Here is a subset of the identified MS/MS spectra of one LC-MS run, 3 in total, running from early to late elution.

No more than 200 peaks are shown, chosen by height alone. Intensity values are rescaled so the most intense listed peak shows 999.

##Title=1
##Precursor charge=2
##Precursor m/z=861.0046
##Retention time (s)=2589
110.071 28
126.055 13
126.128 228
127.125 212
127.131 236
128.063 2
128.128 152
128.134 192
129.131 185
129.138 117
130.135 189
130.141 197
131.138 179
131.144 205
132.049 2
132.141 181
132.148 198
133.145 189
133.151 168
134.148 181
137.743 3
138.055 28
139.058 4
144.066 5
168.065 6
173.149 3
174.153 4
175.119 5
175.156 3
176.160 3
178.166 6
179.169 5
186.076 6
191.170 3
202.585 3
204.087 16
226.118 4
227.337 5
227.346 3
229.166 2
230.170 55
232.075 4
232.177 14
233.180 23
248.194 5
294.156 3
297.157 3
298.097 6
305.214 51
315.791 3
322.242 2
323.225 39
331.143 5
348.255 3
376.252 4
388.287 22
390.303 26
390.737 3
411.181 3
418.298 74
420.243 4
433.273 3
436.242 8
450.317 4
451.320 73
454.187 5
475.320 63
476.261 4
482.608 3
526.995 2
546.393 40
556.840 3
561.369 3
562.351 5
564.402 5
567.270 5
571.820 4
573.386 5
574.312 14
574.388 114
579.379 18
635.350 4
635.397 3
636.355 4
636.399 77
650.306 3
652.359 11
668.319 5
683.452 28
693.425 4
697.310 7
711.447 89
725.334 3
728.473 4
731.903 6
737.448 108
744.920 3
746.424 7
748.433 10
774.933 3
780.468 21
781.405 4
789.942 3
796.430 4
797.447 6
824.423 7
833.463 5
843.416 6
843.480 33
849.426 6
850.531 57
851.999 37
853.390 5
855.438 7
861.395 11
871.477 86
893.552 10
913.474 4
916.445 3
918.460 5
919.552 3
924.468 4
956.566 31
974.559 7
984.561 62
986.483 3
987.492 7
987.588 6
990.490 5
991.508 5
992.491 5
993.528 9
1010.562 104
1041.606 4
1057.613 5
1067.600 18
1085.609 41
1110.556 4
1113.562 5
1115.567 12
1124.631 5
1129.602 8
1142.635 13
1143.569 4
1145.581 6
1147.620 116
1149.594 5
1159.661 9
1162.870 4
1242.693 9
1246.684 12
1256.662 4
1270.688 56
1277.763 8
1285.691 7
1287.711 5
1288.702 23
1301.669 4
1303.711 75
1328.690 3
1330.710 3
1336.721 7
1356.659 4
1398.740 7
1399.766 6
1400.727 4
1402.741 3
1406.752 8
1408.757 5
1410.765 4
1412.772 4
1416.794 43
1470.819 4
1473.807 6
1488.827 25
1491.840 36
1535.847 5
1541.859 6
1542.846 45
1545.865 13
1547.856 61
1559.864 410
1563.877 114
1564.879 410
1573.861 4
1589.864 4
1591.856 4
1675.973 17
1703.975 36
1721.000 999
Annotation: 451.32 [y(1) +K(+304.21)], 579.38 [y(2) +Q], 636.40 [y(3) +G], 737.45 [y(4) +T], 850.53 [y(5) +I], 1010.56 [y(6) +C(+57.02)], 1147.62 [y(7) +H], 574.31 [y(7)^2], 1246.68 [y(8) +V], 1303.71 [y(9) +G], 652.36 [y(9)^2], 418.30 [b(1) +(+304.21)-L], 475.32 [b(2) +G], 574.39 [b(3) +V], 711.45 [b(4) +H], 871.48 [b(5) +C(+57.02)], 436.24 [b(5)^2], 984.56 [b(6) +I], 1085.61 [b(7) +T], 1142.64 [b(8) +G], 571.82 [b(8)^2], 1270.69 [b(9) +Q], 561.37 [y(2)-H2O], 562.35 [y(2)-NH3], 993.53 [y(6)-NH3], 1129.60 [y(7)-H2O], 1285.69 [y(9)-H2O], 1067.60 [b(7)-H2O], 390.30 [a(1)], 546.39 [a(3)], 683.45 [a(4)], 843.48 [a(5)], 956.57 [a(6)], 1057.61 [a(7)], 1242.69 [a(9)], 852.00 [prec-H2O^2], 1721.00 [prec], 294.16 [int. GVH], 411.18 [int. HC(+57.02)I], 454.19 [int. GVHC(+57.02)], 110.07 [immonium H], 305.21 [tag ion], 126.13 [tag reporter], 127.13 [tag reporter], 127.13 [tag reporter], 128.13 [tag reporter], 128.13 [tag reporter], 129.13 [tag reporter], 129.14 [tag reporter], 130.14 [tag reporter], 130.14 [tag reporter], 131.14 [tag reporter], 131.14 [tag reporter], 132.14 [tag reporter], 132.15 [tag reporter], 133.15 [tag reporter], 133.15 [tag reporter], 134.15 [tag reporter]
Proposed peptide: (+304.21)-LGVHC(+57.02)ITGQK(+304.21)
How sure: almost certain
Next best: none in contention

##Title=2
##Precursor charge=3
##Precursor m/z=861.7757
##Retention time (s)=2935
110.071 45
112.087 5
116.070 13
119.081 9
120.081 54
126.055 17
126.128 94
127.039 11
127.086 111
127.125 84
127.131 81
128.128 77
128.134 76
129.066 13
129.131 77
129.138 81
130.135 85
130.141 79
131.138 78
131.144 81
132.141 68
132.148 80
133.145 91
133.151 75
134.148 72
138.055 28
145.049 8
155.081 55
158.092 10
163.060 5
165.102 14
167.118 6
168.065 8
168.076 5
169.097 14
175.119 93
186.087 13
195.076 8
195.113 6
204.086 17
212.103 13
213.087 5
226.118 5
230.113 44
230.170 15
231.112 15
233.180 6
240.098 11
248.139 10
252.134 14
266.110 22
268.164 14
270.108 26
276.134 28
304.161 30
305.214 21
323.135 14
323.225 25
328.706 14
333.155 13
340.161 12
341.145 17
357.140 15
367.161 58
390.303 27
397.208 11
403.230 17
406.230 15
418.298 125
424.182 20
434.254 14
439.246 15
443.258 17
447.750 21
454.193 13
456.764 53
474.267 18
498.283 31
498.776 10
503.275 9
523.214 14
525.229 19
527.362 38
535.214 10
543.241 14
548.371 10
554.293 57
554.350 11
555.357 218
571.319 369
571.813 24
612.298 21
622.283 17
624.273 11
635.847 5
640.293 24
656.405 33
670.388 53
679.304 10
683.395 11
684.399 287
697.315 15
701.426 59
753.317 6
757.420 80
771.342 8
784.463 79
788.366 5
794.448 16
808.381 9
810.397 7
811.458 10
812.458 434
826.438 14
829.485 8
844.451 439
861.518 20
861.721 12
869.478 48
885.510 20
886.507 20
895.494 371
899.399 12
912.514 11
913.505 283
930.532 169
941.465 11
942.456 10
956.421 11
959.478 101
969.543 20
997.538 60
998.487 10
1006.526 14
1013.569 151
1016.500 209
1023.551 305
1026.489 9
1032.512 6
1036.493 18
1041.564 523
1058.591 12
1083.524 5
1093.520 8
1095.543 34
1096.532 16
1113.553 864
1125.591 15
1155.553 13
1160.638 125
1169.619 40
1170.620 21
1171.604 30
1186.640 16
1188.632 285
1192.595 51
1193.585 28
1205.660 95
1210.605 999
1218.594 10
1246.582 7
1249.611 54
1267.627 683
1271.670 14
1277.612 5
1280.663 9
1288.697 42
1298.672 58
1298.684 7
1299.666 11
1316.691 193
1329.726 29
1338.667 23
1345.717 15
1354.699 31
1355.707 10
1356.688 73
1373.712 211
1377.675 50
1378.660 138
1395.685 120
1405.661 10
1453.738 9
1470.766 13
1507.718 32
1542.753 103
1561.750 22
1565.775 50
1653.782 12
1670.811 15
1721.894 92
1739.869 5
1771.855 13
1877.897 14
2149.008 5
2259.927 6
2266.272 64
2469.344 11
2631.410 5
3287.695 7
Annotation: 175.12 [y(1) +R], 304.16 [y(2) +E], 403.23 [y(3) +V], 474.27 [y(4) +A], 571.32 [y(5) +P], 670.39 [y(6) +V], 757.42 [y(7) +S], 844.45 [y(8) +S], 959.48 [y(9) +D], 1016.50 [y(10) +G], 1113.55 [y(11) +P], 1210.61 [y(12) +P], 1267.63 [y(13) +G], 1395.69 [y(14) +Q], 1542.75 [y(15) +F], 1670.81 [y(16) +Q], 1771.86 [y(17) +T], 418.30 [b(1) +(+304.21)-L], 555.36 [b(2) +H], 684.40 [b(3) +E], 812.46 [b(4) +Q], 913.51 [b(5) +T], 1041.56 [b(6) +Q], 1188.63 [b(7) +F], 1316.69 [b(8) +Q], 1373.71 [b(9) +G], 1470.77 [b(10) +P], 1739.87 [b(13) +PGD], 158.09 [y(1)-NH3], 554.29 [y(5)-NH3], 826.44 [y(8)-H2O], 941.47 [y(9)-H2O], 942.46 [y(9)-NH3], 998.49 [y(10)-H2O], 1095.54 [y(11)-H2O], 1096.53 [y(11)-NH3], 1192.60 [y(12)-H2O], 1249.61 [y(13)-H2O], 1377.68 [y(14)-H2O], 1378.66 [y(14)-NH3], 1653.78 [y(16)-NH3], 2149.01 [y(20)-NH3], 794.45 [b(4)-H2O], 895.49 [b(5)-H2O], 1023.55 [b(6)-H2O], 1171.60 [b(7)-NH3], 1298.67 [b(8)-H2O], 1356.69 [b(9)-NH3], 1453.74 [b(10)-NH3], 390.30 [a(1)], 527.36 [a(2)], 656.41 [a(3)], 784.46 [a(4)], 885.51 [a(5)], 1013.57 [a(6)], 1160.64 [a(7)], 1288.70 [a(8)], 1345.72 [a(9)], 127.09 [int. GP-CO], 155.08 [int. GP], 167.12 [int. PP-CO], 169.10 [int. PA], 186.09 [int. QG], 195.11 [int. PP], 212.10 [int. QT-H2O], 230.11 [int. QT], 248.14 [int. QF-CO], 252.13 [int. GPP], 268.16 [int. VPA], 270.11 [int. PGD], 276.13 [int. QF], 333.16 [int. FQG], 357.14 [int. PGDS], 367.16 [int. PPGD], 397.21 [int. PAVE], 454.19 [int. PPGDS], 543.24 [int. PGDSSV], 110.07 [immonium H], 112.09 [immonium R-NH3], 120.08 [immonium F], 305.21 [tag ion], 126.13 [tag reporter], 127.13 [tag reporter], 127.13 [tag reporter], 128.13 [tag reporter], 128.13 [tag reporter], 129.13 [tag reporter], 129.14 [tag reporter], 130.14 [tag reporter], 130.14 [tag reporter], 131.14 [tag reporter], 131.14 [tag reporter], 132.14 [tag reporter], 132.15 [tag reporter], 133.15 [tag reporter], 133.15 [tag reporter], 134.15 [tag reporter], 886.51 [a(5) 13C], 1299.67 [b(8)-H2O 13C]
Proposed peptide: (+304.21)-LHEQTQFQGPPGDSSVPAVER
How sure: almost certain
Next best: none in contention

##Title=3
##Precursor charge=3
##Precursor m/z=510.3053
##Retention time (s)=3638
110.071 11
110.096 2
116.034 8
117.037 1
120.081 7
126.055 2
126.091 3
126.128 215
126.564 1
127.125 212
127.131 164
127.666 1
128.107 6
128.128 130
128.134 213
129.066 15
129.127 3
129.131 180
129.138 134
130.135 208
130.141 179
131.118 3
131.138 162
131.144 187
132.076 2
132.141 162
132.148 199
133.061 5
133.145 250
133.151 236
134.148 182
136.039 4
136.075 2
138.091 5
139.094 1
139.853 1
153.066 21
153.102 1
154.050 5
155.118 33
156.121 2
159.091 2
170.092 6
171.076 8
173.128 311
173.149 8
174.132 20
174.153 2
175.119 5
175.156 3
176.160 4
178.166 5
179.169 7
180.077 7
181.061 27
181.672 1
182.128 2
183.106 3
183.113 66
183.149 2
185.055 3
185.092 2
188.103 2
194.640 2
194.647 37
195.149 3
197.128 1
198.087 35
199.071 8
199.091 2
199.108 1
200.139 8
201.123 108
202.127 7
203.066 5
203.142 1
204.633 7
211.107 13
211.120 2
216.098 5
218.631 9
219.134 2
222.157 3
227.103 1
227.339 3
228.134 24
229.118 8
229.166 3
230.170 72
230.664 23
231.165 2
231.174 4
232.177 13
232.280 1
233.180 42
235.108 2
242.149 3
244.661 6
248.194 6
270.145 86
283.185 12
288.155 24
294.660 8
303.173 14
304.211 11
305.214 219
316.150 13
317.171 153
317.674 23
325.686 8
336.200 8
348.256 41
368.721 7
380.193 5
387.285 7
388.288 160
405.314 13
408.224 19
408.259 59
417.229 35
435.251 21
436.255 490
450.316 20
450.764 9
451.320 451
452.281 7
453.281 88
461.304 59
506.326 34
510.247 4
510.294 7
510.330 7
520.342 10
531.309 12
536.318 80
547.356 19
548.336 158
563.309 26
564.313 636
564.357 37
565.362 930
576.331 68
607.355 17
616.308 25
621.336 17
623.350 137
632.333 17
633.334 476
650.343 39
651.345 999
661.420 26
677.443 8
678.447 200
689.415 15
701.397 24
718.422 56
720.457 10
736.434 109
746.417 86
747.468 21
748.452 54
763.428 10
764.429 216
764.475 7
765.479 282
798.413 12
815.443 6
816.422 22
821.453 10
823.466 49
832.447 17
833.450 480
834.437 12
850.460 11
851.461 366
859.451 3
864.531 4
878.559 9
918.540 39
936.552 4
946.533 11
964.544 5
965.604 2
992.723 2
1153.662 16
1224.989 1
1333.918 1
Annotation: 451.32 [y(1) +K(+304.21)], 565.36 [y(2) +N], 283.19 [y(2)^2], 678.45 [y(3) +L], 765.48 [y(4) +S], 878.56 [y(5) +L], 436.26 [b(1) +(+304.21)-M], 564.31 [b(2) +Q], 651.35 [b(3) +S], 764.43 [b(4) +L], 851.46 [b(5) +S], 964.54 [b(6) +L], 547.36 [y(2)-H2O], 548.34 [y(2)-NH3], 661.42 [y(3)-NH3], 747.47 [y(4)-H2O], 748.45 [y(4)-NH3], 633.33 [b(3)-H2O], 746.42 [b(4)-H2O], 833.45 [b(5)-H2O], 834.44 [b(5)-NH3], 946.53 [b(6)-H2O], 408.26 [a(1)], 536.32 [a(2)], 623.35 [a(3)], 736.43 [a(4)], 823.47 [a(5)], 936.55 [a(6)], 173.13 [int. SL-CO], 183.11 [int. SL-H2O], 188.10 [int. QS-CO], 198.09 [int. QS-H2O], 200.14 [int. LN-CO], 201.12 [int. SL], 216.10 [int. QS], 228.13 [int. LN], 270.15 [int. SLS-H2O], 288.16 [int. SLS], 305.21 [tag ion], 126.13 [tag reporter], 127.13 [tag reporter], 127.13 [tag reporter], 128.13 [tag reporter], 128.13 [tag reporter], 129.13 [tag reporter], 129.13 [tag reporter], 129.14 [tag reporter], 130.14 [tag reporter], 130.14 [tag reporter], 131.14 [tag reporter], 131.14 [tag reporter], 132.14 [tag reporter], 132.15 [tag reporter], 133.15 [tag reporter], 133.15 [tag reporter], 134.15 [tag reporter], 174.13 [int. SL-CO 13C], 199.09 [int. QS-H2O 13C], 202.13 [int. SL 13C]
Proposed peptide: (+304.21)-MQSLSLNK(+304.21)
How sure: almost certain
Next best: none in contention

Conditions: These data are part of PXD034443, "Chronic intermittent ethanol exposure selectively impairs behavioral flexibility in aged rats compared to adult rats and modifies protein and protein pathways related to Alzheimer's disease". organism=Rattus norvegicus. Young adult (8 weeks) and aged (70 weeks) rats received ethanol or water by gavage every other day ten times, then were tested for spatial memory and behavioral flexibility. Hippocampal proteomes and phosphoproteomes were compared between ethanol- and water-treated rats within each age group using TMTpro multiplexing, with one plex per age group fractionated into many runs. Sample conditions: material: hippocampus; time: young adult (8 weeks old at start); tmt mix: ethanol gavage and water gavage rats; fraction: 16. Cleavage enzyme: trypsin. The data come from Q Exactive HF.